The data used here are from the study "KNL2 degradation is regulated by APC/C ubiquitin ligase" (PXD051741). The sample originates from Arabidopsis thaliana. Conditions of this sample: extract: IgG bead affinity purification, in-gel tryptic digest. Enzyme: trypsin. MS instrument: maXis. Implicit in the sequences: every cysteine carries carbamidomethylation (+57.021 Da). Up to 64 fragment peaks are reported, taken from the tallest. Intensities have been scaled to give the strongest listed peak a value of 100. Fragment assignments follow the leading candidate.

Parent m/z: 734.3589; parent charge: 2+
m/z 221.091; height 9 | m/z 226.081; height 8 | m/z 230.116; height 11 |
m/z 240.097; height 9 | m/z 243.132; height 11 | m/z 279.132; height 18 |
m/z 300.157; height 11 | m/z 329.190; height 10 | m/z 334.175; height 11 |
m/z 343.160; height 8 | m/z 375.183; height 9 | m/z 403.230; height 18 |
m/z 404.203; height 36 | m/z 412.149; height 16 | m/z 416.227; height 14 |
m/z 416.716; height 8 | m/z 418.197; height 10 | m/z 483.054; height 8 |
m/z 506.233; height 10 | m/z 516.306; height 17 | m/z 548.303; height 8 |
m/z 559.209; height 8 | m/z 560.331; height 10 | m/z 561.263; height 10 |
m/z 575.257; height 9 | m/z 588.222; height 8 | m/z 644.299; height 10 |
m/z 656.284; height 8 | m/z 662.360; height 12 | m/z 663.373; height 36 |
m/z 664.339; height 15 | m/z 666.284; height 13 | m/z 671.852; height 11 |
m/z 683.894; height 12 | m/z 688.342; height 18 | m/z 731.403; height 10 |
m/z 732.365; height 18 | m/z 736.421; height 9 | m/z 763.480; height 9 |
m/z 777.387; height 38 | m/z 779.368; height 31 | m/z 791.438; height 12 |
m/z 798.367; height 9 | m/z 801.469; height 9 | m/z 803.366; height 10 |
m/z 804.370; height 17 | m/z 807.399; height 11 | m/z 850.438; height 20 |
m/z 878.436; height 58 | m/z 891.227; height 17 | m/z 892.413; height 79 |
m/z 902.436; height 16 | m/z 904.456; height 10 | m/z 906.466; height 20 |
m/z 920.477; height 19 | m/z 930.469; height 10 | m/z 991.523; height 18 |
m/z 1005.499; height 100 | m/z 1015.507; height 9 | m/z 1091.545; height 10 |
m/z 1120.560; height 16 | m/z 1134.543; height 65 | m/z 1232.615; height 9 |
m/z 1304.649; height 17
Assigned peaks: y3 +GPR at 329.190, y4 +S at 416.227, y6 +FV at 662.360, y7 +D at 777.387, y8 +D at 892.413, y9 +L at 1005.499, y10 +E at 1134.543, y12 +GL at 1304.649, b2 +YG at 221.091, b3 +L at 334.175, int GLE at 300.157
Best match: YGLELDDFVSGPR, 0.99
Molecular formula: C66H98N16O22
Calculated mass: 1466.7042 Da
Precursor error: -0.6 ppm
Matched intensity: 33%
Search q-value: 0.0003
Measured neutral mass: 1466.703 Da
Stretches of unproven order: F8-V9, G11-R13